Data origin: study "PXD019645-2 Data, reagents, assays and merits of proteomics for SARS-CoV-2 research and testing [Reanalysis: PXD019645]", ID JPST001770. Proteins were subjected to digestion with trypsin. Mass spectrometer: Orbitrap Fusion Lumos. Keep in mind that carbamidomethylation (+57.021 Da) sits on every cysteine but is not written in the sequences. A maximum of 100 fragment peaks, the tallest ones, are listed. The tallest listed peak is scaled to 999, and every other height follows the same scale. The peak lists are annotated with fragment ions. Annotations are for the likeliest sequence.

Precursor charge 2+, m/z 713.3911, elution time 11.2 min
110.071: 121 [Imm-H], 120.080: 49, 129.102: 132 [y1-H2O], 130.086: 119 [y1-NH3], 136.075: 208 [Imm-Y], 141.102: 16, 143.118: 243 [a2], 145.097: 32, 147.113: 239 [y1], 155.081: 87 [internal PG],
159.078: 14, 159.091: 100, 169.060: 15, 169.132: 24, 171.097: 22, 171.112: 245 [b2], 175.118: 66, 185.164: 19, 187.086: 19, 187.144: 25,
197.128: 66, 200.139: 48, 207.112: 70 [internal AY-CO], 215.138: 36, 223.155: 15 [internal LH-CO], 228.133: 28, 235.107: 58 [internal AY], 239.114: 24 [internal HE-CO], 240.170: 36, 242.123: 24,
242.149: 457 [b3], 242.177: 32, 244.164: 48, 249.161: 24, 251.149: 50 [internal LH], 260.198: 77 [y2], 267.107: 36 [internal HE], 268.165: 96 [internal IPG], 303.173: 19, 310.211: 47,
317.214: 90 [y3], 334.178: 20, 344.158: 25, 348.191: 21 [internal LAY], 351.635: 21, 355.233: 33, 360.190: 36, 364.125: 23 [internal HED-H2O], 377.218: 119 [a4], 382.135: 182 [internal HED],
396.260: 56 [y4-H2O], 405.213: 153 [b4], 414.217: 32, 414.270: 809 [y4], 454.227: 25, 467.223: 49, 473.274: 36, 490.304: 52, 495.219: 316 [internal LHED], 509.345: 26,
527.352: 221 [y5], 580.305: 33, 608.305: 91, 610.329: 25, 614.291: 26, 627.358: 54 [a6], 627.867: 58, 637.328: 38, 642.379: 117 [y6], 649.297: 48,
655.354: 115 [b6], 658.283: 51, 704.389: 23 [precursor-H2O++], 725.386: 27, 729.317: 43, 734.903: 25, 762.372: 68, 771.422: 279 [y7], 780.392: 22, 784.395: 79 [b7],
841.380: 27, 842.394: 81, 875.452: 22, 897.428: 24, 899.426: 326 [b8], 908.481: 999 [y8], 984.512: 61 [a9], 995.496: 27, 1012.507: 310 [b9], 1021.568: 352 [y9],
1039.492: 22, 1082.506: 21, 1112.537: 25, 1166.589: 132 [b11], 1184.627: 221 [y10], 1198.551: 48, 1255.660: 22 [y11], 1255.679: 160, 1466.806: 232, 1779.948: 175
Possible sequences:
1. GLAYLHEDIPGLK, probability 99%
Modifications: none
Formula: C66H104N16O19
Share of listed intensity explained: 74%
Residues the ladder does not order: G1-L2